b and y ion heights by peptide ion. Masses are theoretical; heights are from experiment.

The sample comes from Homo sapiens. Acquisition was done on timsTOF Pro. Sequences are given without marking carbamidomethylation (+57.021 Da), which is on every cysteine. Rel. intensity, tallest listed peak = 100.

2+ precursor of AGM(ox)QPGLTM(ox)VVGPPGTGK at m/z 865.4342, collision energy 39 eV
204.134 46 y_2
276.101 100 b_3
305.182 48 y_3
404.160 54 b_4
459.256 51 y_5
501.213 54 b_5
556.309 86 y_6
558.234 84 b_6
613.330 84 y_7
671.318 48 b_7
712.399 63 y_8
772.366 21 b_8
811.467 47 y_9
919.401 35 b_9
958.503 48 y_10
1018.470 36 b_10
1059.550 9 y_11
1117.538 55 b_11
1172.634 38 y_12
1174.559 26 b_12
1229.656 30 y_13
1326.709 30 y_14
1526.734 9 b_16

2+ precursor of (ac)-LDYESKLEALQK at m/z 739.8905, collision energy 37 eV
275.171 39 y_2
388.255 91 y_3
459.293 100 y_4
588.335 28 y_5
891.446 44 b_7
1020.488 72 b_8
1091.526 72 b_9
1204.610 35 b_10
1332.668 33 b_11

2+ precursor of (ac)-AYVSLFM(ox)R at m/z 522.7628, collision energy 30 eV
277.118 100 b_2
322.154 67 y_2
376.187 34 b_3
469.223 44 y_3
582.307 78 y_4
669.339 61 y_5
768.407 54 y_6
931.471 10 y_7

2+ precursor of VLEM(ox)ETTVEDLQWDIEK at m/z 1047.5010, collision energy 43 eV
213.160 37 b_2
342.202 28 b_3
389.239 100 y_3
489.238 42 b_4
504.266 28 y_4
618.280 30 b_5
690.346 22 y_5
719.328 14 b_6
818.404 6 y_6
820.376 22 b_7
919.444 32 b_8
931.488 14 y_7
1046.515 39 y_8
1048.487 6 b_9
1163.514 27 b_10
1175.558 29 y_9
1274.626 25 y_10
1276.598 15 b_11
1375.674 42 y_11

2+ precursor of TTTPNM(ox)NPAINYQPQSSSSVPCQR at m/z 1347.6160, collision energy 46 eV
303.178 12 y_2
560.261 100 y_4
659.329 31 y_5
662.281 46 b_6
746.361 21 y_6
776.324 22 b_7
833.393 32 y_7
944.414 12 b_9
1007.457 14 y_9
1171.541 28 b_11
1232.569 13 y_11
1360.627 39 y_12
1462.663 8 b_13

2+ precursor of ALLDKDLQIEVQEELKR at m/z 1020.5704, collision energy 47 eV
298.213 87 b_3
416.298 100 y_3
545.341 29 y_4
656.361 15 b_6
674.383 66 y_5
769.445 69 b_7
802.442 64 y_6
897.504 42 b_8
901.510 56 y_7
1010.588 59 b_9
1030.553 13 y_8
1143.637 26 y_9
1271.695 26 y_10
1384.779 33 y_11
1499.806 30 y_12
1627.901 13 y_13

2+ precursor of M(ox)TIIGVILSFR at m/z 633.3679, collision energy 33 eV
362.174 100 b_3
522.303 55 y_4
791.477 58 y_7
904.561 84 y_8
1017.646 27 y_9

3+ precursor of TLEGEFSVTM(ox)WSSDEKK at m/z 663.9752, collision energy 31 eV
275.208 90 y_2
344.182 69 b_3
404.250 54 y_3
513.732 67 y_8²⁺
519.277 69 y_4
564.255 78 y_9²⁺
606.309 100 y_5
657.306 88 y_11²⁺
677.314 67 b_6
693.341 85 y_6
730.840 83 y_12²⁺
823.872 67 y_14²⁺
863.415 76 b_8
879.421 67 y_7
888.393 96 y_15²⁺
944.935 59 y_16²⁺
1026.456 64 y_8
1127.504 60 y_9
1226.572 58 y_10